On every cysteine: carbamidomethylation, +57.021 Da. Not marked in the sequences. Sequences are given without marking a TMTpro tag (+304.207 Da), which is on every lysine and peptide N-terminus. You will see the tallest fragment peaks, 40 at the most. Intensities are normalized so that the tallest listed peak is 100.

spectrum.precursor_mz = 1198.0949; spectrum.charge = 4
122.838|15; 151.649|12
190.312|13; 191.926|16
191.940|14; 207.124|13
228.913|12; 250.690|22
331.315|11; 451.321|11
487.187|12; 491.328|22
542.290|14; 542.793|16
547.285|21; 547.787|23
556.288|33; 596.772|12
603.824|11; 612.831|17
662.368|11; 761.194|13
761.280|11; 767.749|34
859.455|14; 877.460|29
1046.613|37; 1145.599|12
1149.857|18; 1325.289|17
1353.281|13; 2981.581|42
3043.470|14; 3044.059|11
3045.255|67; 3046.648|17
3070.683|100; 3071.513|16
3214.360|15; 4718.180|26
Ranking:
* IEDSQPHIPLIDDTDLEEDAALKQNS[Phospho]S[Phospho]PPSSLNK [25%]
* IEDSQPHIPLIDDT[Phospho]DLEEDAALKQNSS[Phospho]PPSSLNK [25%]
* IEDSQPHIPLIDDT[Phospho]DLEEDAALKQNS[Phospho]SPPSSLNK [5%]
The fragments leave the site open.
Precursor neutral mass: 4788.350 Da
Peak assignments (best match):
  451.321 y1
  1046.613 y7
  662.368 b3
  877.460 b5
  556.288 b7^2
  612.831 b8^2
  859.455 b5-18
  547.285 b7-18^2
  603.824 b8-18^2
  547.787 b7-18^2 13C

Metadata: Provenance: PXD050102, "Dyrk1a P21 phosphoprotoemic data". Sampled organism(s): Mus musculus. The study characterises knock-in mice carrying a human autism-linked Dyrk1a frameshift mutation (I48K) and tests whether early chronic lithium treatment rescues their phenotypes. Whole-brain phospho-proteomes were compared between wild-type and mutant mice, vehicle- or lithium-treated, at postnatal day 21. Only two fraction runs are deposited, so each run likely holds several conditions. Recorded for this sample: material: whole brain; time: postnatal day 21; extract: phosphopeptide immunoaffinity enrichment. The peptides come from proteins digested with trypsin. Mass spectrometer Orbitrap Fusion, fragmentation HCD.